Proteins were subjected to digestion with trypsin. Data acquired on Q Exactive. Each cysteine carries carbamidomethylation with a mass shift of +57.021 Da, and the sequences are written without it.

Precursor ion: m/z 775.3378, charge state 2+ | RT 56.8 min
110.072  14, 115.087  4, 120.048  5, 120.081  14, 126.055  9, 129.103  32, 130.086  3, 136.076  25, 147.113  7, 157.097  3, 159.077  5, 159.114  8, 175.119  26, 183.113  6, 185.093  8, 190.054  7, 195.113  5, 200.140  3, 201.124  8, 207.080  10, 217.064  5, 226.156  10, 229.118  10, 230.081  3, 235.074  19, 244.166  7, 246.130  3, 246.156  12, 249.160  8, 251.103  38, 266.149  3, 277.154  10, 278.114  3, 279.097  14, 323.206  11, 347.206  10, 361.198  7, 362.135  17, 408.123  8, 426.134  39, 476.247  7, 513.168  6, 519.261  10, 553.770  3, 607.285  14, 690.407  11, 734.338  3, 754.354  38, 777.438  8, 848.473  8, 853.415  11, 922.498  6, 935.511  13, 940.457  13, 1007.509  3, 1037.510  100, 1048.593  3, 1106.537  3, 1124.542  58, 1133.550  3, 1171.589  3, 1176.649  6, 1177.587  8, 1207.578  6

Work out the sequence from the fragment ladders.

Precursor m/z 775.3378 at 2+ works out to 1548.661 Da neutral mass.

Start at 19.018 (water plus a proton) and follow the y series from the C-terminus:
y1 175.119: +156.101 = R
y2 246.156: +71.037 = A
y3 347.206: +101.050 = T
y4 476.247: +129.041 = E
y5 607.285: +131.038 = M
y6 754.354: +147.069 = F
y8 940.457: +186.103 = a gap that may be S + V (this step gives no order)
y9 1037.510: +97.053 = P
y10 1124.542: +87.032 = S
Delta (MH+ - last y): 425.13 = an unread stretch

b series (read from the N-terminus; start 1.007, a proton):
b2 279.097: +278.090 = a gap that may be D + Y, or F + M, or M + M(+15.99) (this step gives no order)
b3 426.134: +147.037 = M(+15.99)
b4 513.168: +87.034 = S

Partial sequence: [278.090 Da]M[Oxidation]SP[186.103 Da]FMETAR.

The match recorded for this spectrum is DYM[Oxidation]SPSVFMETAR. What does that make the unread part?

The gap of 278.090 is DY, calculated 278.090.
The gap of 186.103 is SV, calculated 186.100.
The peptide's calculated mass is 1548.659 Da.

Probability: 0.99
Fragment ions: 120.081 is imm. F; 136.076 is imm. Y; 157.097 is internal SP-CO; 175.119 is y1; 185.093 is internal SP; 207.080 is internal M[Oxidation]S-CO; 217.064 is internal M[Oxidation]S-H2O; 235.074 is internal M[Oxidation]S; 246.156 is y2; 251.103 is a2; 279.097 is b2; 347.206 is y3; 362.135 is b3-CH4SO; 408.123 is b3-H2O; 426.134 is b3; 476.247 is y4; 513.168 is b4; 519.261 is y9++; 553.770 is y10-H2O++; 607.285 is y5; 754.354 is y6; 940.457 is y8; 1037.510 is y9; 1106.537 is y10-H2O; 1124.542 is y10; 1207.578 is y11-CH4SO